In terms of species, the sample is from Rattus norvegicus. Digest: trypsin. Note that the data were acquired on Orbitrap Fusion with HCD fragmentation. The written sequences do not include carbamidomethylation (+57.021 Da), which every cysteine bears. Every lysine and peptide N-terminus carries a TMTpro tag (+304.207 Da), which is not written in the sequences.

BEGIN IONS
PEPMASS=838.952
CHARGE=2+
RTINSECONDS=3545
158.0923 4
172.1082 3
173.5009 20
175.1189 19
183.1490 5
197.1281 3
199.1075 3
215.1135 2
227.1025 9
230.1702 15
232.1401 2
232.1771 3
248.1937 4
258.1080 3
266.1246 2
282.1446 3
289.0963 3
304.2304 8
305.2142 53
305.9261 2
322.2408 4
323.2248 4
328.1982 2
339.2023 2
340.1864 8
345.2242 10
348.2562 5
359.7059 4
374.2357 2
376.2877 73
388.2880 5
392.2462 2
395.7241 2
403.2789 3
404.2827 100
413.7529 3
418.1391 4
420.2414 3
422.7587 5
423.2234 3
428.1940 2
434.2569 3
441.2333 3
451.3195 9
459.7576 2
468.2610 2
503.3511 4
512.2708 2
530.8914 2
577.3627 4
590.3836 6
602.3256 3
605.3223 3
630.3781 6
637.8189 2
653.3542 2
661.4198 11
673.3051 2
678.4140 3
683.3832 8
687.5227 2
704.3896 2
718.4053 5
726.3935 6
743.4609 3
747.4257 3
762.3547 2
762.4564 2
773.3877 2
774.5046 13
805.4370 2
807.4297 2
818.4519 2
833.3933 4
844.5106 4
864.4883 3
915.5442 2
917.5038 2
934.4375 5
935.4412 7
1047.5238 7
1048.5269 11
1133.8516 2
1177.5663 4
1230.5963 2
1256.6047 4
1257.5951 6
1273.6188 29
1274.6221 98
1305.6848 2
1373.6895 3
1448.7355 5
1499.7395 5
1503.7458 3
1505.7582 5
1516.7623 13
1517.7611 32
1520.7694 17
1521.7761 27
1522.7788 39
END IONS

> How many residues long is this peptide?
Residue count: 12.

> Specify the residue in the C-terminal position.
Arginine, R.

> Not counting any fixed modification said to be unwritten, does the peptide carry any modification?
No.

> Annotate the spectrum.
175.1189 -> y1 +R, 232.1401 -> y2 +G, 345.2242 -> y3 +L, 602.3256 -> y5 +QE, 762.3547 -> y6 +C, 833.3933 -> y7 +A, 934.4375 -> y8 +T, 1047.5238 -> y9 +L, 1273.6188 -> y11 +PE, 404.2827 -> b1 +V, 630.3781 -> b3 +PE, 743.4609 -> b4 +L, 844.5106 -> b5 +T, 915.5442 -> b6 +A, 158.0923 -> y1-NH3, 215.1135 -> y2-NH3, 328.1982 -> y3-NH3, 376.2877 -> a1, 340.1864 -> PEL internal, 418.1391 -> CQE internal, 441.2333 -> PELT internal, 512.2708 -> PELTA internal, 305.2142 -> whole tag

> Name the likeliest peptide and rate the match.
VPELTACQELGR
Assignment confidence: 99%
Other contenders: none close

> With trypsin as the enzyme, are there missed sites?
No.